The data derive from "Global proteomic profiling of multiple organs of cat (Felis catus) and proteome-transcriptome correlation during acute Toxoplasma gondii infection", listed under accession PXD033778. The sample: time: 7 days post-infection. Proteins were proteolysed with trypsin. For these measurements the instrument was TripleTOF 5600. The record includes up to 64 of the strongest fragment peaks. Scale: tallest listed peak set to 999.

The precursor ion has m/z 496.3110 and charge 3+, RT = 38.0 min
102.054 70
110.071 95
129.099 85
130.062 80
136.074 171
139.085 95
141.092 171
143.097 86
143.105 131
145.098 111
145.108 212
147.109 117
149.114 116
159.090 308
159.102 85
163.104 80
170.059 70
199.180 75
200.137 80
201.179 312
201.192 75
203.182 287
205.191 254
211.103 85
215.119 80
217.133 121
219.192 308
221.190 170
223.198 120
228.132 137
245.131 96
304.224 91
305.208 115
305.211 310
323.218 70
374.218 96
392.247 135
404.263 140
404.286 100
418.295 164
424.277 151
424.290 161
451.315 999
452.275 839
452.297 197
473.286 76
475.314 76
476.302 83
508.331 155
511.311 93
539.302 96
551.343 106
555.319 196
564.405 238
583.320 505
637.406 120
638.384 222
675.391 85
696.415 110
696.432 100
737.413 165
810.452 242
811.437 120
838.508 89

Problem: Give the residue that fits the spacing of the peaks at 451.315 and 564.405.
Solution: The separation is 113.090, consistent with leucine or isoleucine (L/I) at residue mass 113.084.

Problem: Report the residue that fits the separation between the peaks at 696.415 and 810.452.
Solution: That is a gap of 114.037, so it matches asparagine (N) (residue mass 114.043).

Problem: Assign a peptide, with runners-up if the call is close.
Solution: [iTRAQ8plex]-FMINLLK[iTRAQ8plex]
Certainty: 0.99

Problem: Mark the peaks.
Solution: [(451.315, "y1"), (564.405, "y2"), (452.275, "b1"), (583.320, "b2"), (696.415, "b3"), (810.452, "b4"), (424.290, "a1"), (555.319, "a2"), (305.211, "intact tag")]

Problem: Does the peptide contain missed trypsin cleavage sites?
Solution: Zero.

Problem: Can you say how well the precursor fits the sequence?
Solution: Calculation gives m/z 496.3140, hence an error of -6.1 ppm.